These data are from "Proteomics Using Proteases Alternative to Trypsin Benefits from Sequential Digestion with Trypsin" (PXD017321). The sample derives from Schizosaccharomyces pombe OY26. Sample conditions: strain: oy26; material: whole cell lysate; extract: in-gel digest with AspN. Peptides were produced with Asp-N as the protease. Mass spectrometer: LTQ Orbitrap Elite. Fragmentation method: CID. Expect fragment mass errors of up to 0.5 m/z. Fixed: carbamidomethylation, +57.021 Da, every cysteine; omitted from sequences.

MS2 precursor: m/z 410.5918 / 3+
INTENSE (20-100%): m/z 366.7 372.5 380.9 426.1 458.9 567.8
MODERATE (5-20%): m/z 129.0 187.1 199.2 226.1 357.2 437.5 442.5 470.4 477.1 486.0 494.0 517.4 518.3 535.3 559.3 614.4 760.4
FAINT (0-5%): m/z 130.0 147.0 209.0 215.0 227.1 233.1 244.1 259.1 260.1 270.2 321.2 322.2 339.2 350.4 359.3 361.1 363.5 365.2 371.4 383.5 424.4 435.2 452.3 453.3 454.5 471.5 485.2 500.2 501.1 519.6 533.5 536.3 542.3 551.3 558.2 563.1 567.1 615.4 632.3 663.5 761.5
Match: DKIIPKQFLK (prob. 99%)
Mods: none; Molecular formula: C59H100N14O14; Explained intensity: 36%; Bonds covered: 8 of 9; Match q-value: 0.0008; Protein: 3-isopropylmalate dehydratase (leu2, O14289); Organism: Schizosaccharomyces pombe; Peptide ends: one end was not made by the enzyme; Residues the ladder does not order: Q7-F8
What each peak is: 129.0 y1-H2O, 147.0 y1, 226.1 b2-H2O, 244.1 b2, 357.2 b3, 372.5 y9+++, 380.9 y6++, 437.5 y7++, 452.3 b4-H2O, 470.4 b4, 471.5 b4 isotope, 486.0 b8++, 494.0 y8++, 535.3 y4, 536.3 y4 isotope, 542.3 b9++, 663.5 y5, 760.4 y6, 761.5 y6 isotope